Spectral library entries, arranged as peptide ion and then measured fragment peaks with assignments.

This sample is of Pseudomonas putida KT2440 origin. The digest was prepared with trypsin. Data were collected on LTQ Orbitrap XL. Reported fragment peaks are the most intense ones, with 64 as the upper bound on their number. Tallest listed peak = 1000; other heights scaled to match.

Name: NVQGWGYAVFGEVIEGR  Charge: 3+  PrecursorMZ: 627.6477
Peak: 136.076 / 254 [imm. Y], Peak: 157.133 / 119
Peak: 175.119 / 109 [y1], Peak: 185.128 / 101
Peak: 186.123 / 290 [a2], Peak: 205.097 / 72 [int. FG]
Peak: 214.118 / 28 [b2], Peak: 217.135 / 69
Peak: 232.140 / 311 [y2], Peak: 334.140 / 66 [int. FGE]
Peak: 361.182 / 225 [y3], Peak: 432.255 / 134
Peak: 474.266 / 559 [y4], Peak: 561.296 / 126
Peak: 573.332 / 365 [y5], Peak: 702.383 / 179 [y6]
Peak: 708.365 / 96, Peak: 759.398 / 1000 [y7]
Peak: 805.385 / 60, Peak: 859.372 / 137 [b8-17]
Peak: 876.395 / 124 [b8], Peak: 906.466 / 792 [y8]
Peak: 1005.530 / 103 [y9]
P(correct): 99%

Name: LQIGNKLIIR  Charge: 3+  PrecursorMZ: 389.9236
Peak: 86.097 / 1000 [imm. L/I], Peak: 120.081 / 201
Peak: 129.102 / 166, Peak: 131.118 / 132
Peak: 136.075 / 198, Peak: 145.097 / 75
Peak: 147.113 / 23, Peak: 149.023 / 241
Peak: 173.128 / 506, Peak: 175.119 / 232 [y1]
Peak: 179.037 / 22, Peak: 201.122 / 67
Peak: 242.149 / 70 [b2], Peak: 259.143 / 42
Peak: 288.202 / 20 [y2], Peak: 318.112 / 44
Peak: 401.285 / 111 [y3], Peak: 407.267 / 55 [y7^2+]
Peak: 463.810 / 127 [y8^2+], Peak: 514.372 / 121 [y4]
Peak: 519.327 / 169 [y9-17^2+], Peak: 577.299 / 209
Peak: 605.325 / 45, Peak: 813.526 / 71 [y7]
P(correct): 99%

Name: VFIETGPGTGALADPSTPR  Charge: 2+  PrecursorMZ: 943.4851
Peak: 219.149 / 143 [a2], Peak: 247.143 / 378 [b2]
Peak: 272.171 / 101 [y2], Peak: 360.227 / 55 [b3]
Peak: 557.303 / 1000 [y5], Peak: 620.321 / 99 [y13^2+]
Peak: 672.326 / 50 [y6], Peak: 743.359 / 94 [y7]
Peak: 756.399 / 46, Peak: 794.728 / 23
Peak: 855.947 / 23, Peak: 856.455 / 134 [y8]
Peak: 872.448 / 263, Peak: 899.465 / 26
Peak: 963.983 / 53, Peak: 984.510 / 225 [y10]
Peak: 1085.560 / 87 [y11], Peak: 1142.561 / 56 [y12]
Peak: 1157.590 / 49, Peak: 1239.632 / 474 [y13]
Peak: 1296.647 / 394 [y14], Peak: 1397.701 / 227 [y15]
Peak: 1526.726 / 57 [y16]
P(correct): 99%